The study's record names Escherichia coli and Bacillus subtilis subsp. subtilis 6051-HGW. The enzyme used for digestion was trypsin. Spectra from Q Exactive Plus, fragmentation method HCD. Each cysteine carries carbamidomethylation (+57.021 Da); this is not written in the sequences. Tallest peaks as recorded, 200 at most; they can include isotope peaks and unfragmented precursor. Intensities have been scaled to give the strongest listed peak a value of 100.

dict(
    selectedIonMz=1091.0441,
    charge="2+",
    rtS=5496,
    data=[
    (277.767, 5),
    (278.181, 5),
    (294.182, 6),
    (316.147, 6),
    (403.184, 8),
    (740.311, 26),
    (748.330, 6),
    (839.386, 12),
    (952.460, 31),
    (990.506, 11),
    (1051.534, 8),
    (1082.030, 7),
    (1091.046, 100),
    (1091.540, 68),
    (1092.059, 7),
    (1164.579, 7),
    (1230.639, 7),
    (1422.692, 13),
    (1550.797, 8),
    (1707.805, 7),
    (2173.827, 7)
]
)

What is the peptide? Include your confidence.
SDISLDKEELVLVSDDEFK (0.99)

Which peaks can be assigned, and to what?
294.18: y2, 740.31: y6, 839.39: y7, 952.46: y8, 1051.53: y9, 1422.69: y12, 1550.80: y13, 316.15: b3, 403.18: b4, 1091.05: precursor++, 1091.54: precursor++ isotope

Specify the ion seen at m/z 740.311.
The annotation at m/z 740.311 is y6, which stands for the last 6 residues (SDDEFK), charge 1+.

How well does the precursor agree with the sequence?
Error 0.0 ppm vs. calculated m/z 1091.0441.

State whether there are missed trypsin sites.
1 altogether: after K7.